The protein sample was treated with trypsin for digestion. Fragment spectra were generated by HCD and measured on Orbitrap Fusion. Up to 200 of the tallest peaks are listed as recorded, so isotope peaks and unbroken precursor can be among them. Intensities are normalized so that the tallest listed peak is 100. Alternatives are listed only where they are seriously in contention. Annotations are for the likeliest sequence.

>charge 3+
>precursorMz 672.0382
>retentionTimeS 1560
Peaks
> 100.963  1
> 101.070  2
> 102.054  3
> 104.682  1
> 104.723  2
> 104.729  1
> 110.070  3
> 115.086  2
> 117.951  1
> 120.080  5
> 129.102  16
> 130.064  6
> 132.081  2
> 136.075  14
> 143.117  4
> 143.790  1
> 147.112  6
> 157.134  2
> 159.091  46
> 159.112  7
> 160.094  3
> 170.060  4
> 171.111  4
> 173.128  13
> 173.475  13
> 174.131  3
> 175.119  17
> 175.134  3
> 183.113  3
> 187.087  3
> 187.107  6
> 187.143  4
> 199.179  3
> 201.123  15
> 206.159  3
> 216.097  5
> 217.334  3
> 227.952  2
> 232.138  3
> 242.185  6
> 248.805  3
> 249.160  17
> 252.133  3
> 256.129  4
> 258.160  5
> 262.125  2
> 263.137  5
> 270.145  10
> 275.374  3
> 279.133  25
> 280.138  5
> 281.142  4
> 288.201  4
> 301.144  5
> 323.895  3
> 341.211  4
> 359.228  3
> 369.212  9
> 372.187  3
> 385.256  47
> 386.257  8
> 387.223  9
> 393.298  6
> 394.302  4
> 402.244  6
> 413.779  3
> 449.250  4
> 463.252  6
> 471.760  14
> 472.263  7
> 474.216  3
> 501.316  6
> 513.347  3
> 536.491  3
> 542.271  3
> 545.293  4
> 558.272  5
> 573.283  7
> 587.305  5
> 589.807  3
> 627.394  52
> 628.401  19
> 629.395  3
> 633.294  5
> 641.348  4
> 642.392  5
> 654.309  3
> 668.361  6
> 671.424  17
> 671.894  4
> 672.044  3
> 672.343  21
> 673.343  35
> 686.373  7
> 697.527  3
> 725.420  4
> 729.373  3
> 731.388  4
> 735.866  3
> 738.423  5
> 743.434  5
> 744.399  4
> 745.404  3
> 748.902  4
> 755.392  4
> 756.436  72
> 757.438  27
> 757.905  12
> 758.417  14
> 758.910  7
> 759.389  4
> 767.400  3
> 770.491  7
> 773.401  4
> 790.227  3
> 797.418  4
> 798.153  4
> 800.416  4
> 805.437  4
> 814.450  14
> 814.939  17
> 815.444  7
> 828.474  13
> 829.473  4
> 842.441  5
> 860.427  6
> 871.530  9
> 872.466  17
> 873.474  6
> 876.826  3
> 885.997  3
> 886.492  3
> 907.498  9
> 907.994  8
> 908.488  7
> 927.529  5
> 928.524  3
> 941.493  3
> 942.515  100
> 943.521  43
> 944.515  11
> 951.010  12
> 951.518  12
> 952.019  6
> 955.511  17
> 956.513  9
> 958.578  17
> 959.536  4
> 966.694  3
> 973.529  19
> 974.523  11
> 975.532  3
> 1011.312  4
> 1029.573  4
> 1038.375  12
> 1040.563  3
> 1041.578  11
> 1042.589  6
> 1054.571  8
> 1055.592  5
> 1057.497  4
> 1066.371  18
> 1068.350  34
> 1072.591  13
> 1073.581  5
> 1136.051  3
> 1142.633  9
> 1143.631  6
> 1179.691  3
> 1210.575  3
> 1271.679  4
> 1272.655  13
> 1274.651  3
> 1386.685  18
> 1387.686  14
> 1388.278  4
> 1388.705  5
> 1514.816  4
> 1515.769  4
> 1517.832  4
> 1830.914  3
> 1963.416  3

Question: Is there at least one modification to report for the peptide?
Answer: Yes. Modification entry: a diglycine remnant of ubiquitin on K13.

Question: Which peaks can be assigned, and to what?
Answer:
y6: 942.515
y5: 756.436
y4: 627.394
y3: 385.256
Imm-W: 159.091
y6 isotope: 943.521
y5 isotope: 757.438
y4 isotope: 628.401
b9: 973.529
y10: 1386.685
b9-H2O: 955.511
y1: 175.119
b8: 872.466
b2: 201.123
y12^2+: 814.450
y6^2+: 471.760
y10 isotope: 1387.686
a2: 173.128
b10: 1072.591
y15^2+ isotope: 951.518
y11^2+: 757.905
y15^2+: 951.010
y7: 1041.578
b3-H2O: 270.145
y14^2+: 907.498
b9-H2O isotope: 956.513
y8: 1142.633
b4-H2O: 369.212
b4: 387.223
y3 isotope: 386.257
y14^2+ isotope: 907.994
b10-H2O: 1054.571
y14^2+ 2nd isotope: 908.488
int. SV-CO: 159.112
y6^2+ isotope: 472.263
int. LK: 242.185
y6-NH3^2+: 463.252
y15^2+ 2nd isotope: 952.019
y7 isotope: 1042.589
b8 isotope: 873.474
y8 isotope: 1143.631
int. SV: 187.107
b7: 743.434
y5-H2O: 738.423
y11-H2O^2+: 748.902
b7-H2O: 725.420
y2: 288.201
y11: 1514.816
y9: 1271.679
y12-H2O^2+: 805.437
b2-H2O: 183.113
a4: 359.228
int. KDET: 474.216
int. EK[+114.0429]: 372.187
a2 isotope: 174.131
Imm-E: 102.054
Imm-W isotope: 160.094

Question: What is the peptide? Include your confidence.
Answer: LSSVLKDETVWEK[+114.0429]PLR
How sure: 99%

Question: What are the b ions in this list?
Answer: b2, b4, b7, b8, b9 and b10.